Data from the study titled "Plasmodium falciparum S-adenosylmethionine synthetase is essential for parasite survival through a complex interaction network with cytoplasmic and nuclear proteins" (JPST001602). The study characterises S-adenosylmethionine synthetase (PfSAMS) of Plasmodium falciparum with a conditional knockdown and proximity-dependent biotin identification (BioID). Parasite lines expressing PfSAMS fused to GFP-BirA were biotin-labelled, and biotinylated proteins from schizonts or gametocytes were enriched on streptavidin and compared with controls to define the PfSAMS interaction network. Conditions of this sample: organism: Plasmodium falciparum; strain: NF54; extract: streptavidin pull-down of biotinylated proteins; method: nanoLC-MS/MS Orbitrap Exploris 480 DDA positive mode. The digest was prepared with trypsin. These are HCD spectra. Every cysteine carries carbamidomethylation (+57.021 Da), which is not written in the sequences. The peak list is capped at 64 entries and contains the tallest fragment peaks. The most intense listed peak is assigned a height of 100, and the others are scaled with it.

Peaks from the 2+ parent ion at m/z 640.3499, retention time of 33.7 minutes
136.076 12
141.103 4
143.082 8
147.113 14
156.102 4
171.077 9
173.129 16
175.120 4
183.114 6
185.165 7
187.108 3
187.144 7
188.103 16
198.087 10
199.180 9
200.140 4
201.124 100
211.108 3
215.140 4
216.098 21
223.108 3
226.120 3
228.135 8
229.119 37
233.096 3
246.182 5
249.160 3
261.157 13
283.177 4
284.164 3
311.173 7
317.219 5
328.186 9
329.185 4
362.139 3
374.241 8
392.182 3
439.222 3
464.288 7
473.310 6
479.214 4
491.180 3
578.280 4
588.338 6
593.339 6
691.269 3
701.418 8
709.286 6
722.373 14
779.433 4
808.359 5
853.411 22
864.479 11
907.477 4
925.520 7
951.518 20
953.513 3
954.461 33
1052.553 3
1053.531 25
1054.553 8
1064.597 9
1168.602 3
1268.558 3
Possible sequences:
#1 NTLSYLDVLNK: 0.99
Modifications: none; Elemental formula: C57H94N14O19; Calculated monoisotopic mass: 1278.6820 Da; Explained intensity: 28%; Bonds covered: 9 of 10; Measured neutral mass: 1278.685 Da; Residues the ladder does not order: N1-T2
Peak assignments: 147.113 (y1), 261.157 (y2), 374.241 (y3), 473.310 (y4), 588.338 (y5), 701.418 (y6), 864.479 (y7), 951.518 (y8), 1064.597 (y9), 216.098 (b2), 329.185 (b3), 198.087 (b2-H2O), 311.173 (b3-H2O), 188.103 (a2), 392.182 (int YLD), 479.214 (int SYLD), 136.076 (immonium Y)
Apparently also in the isolation window: DIVTMEEFAVK [z=2] - 229.119 (b2), 246.182 (y2), 317.219 (y3), 328.186 (b3), 464.288 (y4), 722.373 (y6), 853.411 (y7), 954.461 (y8), 1053.531 (y9)